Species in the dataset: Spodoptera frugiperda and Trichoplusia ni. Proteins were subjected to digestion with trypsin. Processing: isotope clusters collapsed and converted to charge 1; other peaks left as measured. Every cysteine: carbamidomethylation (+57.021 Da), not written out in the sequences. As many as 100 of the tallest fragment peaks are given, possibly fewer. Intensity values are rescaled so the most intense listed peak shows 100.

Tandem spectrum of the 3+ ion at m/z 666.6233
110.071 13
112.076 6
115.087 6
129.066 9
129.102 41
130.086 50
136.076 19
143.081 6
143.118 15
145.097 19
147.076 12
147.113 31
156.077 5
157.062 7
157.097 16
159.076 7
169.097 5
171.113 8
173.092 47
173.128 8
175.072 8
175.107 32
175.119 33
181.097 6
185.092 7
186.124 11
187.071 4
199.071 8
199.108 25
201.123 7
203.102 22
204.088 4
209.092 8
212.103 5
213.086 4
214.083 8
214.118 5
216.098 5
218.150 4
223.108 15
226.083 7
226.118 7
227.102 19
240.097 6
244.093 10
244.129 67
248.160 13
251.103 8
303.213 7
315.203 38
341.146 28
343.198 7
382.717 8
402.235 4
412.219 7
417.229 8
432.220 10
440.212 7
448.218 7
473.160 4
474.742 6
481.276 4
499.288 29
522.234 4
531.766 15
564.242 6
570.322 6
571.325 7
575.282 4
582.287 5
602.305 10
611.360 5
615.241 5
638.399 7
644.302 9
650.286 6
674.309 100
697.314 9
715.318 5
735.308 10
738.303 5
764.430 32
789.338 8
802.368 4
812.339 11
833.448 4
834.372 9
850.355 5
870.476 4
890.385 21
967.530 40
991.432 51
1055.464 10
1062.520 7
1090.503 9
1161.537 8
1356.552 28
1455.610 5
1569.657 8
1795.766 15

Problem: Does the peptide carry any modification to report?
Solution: No modifications to list.

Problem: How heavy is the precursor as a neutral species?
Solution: The expression (m/z − 1.00728) × 3 evaluates to 1996.848 Da.

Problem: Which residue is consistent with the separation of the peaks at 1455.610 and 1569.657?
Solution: The difference is 114.047, which corresponds to asparagine (N), residue mass 114.043.

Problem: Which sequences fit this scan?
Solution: TTPENVGEDDKDDGNYTK 99%

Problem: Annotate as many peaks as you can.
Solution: {"y1-H2O": 129.102, "y1-NH3": 130.086, "imm. Y": 136.076, "y1": 147.113, "a2": 175.107, "b2-H2O": 185.092, "b2": 203.102, "y2": 248.160, "y5": 582.287, "y6": 697.314, "y7": 812.339, "y9": 1055.464, "y12": 1356.552, "y13": 1455.610, "y14": 1569.657, "y16": 1795.766}